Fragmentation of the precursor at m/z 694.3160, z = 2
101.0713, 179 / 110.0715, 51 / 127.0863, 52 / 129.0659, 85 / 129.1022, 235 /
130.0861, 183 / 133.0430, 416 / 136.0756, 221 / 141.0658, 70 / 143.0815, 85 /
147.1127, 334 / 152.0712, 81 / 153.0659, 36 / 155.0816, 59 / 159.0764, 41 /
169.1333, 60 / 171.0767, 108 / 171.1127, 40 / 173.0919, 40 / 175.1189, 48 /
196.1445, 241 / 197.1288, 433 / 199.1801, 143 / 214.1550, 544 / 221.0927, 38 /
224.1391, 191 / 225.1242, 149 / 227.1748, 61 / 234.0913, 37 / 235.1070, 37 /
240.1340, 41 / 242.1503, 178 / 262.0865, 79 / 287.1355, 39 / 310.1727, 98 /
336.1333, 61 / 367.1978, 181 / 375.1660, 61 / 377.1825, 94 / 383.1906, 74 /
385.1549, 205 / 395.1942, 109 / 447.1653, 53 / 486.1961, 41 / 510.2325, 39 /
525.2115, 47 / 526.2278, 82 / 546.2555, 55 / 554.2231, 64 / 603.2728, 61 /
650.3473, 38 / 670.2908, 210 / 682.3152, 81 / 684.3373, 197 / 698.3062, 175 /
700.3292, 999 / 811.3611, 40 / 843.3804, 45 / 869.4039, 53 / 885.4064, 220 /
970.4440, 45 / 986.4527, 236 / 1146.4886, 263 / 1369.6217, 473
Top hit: none found
Measured neutral mass: 1386.617 Da

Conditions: The biological material was derived from Danio rerio. Experimental condition: material: larval heads. The digesting enzyme was trypsin. Measurements were performed with Q Exactive as the instrument. Fragments with a clear isotope pattern were recalculated as singly charged ions.